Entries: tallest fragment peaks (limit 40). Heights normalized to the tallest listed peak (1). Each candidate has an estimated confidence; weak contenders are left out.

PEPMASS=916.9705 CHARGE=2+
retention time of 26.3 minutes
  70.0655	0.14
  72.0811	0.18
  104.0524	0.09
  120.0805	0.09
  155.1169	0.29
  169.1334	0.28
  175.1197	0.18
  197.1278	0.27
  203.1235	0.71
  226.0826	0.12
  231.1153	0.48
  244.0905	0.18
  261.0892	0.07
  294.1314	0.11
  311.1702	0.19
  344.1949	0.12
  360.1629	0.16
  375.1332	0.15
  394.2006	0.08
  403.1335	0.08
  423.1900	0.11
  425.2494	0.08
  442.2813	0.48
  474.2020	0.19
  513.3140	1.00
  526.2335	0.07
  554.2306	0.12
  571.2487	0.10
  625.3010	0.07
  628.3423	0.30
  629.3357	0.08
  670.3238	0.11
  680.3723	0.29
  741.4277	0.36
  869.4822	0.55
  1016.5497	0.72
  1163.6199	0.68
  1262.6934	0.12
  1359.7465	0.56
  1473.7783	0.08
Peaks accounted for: 175.1197 (y1 +R) | 442.2813 (y4 +PAV) | 513.3140 (y5 +A) | 628.3423 (y6 +D) | 741.4277 (y7 +L) | 869.4822 (y8 +Q) | 1016.5497 (y9 +F) | 1163.6199 (y10 +F) | 1262.6934 (y11 +V) | 1359.7465 (y12 +P) | 680.3723 (y12^2) | 1473.7783 (y13 +N) | 231.1153 (b2 +VM) | 360.1629 (b3 +E) | 474.2020 (b4 +N) | 571.2487 (b5 +P) | 670.3238 (b6 +V) | 425.2494 (y4-NH3) | 554.2306 (b5-NH3) | 203.1235 (a2) | 169.1334 (internal-PV-CO) | 197.1278 (internal-PV) | 226.0826 (internal-EN-H2O) | 244.0905 (internal-EN) | 261.0892 (internal-ME) | 311.1702 (internal-NPV) | 344.1949 (internal-PVF) | 375.1332 (internal-MEN) | 70.0655 (imm P) | 72.0811 (imm V) | 104.0524 (imm M) | 120.0805 (imm F) | 629.3357 (y6+i)
Match: VMENPVFFQLDAPAVR (prob. 0.99)
Theoretical neutral mass: 1831.9291 Da
Bond coverage: 12 of 15
Order not shown by the fragments: V1-M2, P13-V15

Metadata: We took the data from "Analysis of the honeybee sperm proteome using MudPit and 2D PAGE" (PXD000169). Material from Apis mellifera was analysed. The study catalogues the proteins of honeybee sperm. Sperm was separated from seminal fluid of pooled ejaculates from sexually mature males and analysed by 2D PAGE with LC-MS of spots and by gel-free MudPIT. Sample details: material: sperm; time: adult male, 2-3 weeks after emergence; method: MudPIT, strong cation exchange then C18, Agilent QTOF. Protease used: trypsin.